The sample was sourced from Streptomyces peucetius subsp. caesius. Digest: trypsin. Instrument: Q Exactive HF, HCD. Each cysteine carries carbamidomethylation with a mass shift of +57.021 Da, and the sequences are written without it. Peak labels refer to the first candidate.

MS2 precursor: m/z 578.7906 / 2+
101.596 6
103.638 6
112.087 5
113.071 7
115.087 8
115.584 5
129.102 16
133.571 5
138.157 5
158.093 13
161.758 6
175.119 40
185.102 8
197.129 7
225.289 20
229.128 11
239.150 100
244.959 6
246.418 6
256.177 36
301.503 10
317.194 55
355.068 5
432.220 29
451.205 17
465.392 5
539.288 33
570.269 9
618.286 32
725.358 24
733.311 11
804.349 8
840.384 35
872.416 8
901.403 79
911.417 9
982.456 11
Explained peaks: 175.119 (y1); 317.194 (y3); 432.220 (y4); 618.286 (y6); 733.311 (y7); 804.349 (y8); 901.403 (y9); 451.205 (y9++); 256.177 (b2); 539.288 (b5); 725.358 (b7); 840.384 (b8); 911.417 (b9); 982.456 (b10); 158.093 (y1-NH3); 229.128 (y2-NH3); 239.150 (b2-NH3); 570.269 (precursor-NH3++); 112.087 (Imm-R-NH3)
Top candidate: VRPADADDAAR (almost certain, 99%)
Modifications: none; Molecular formula: C46H77N17O18; Matched intensity: 80%; Backbone bonds with an ion: 8 of 10; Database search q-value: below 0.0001; Observed mass: 1155.567 Da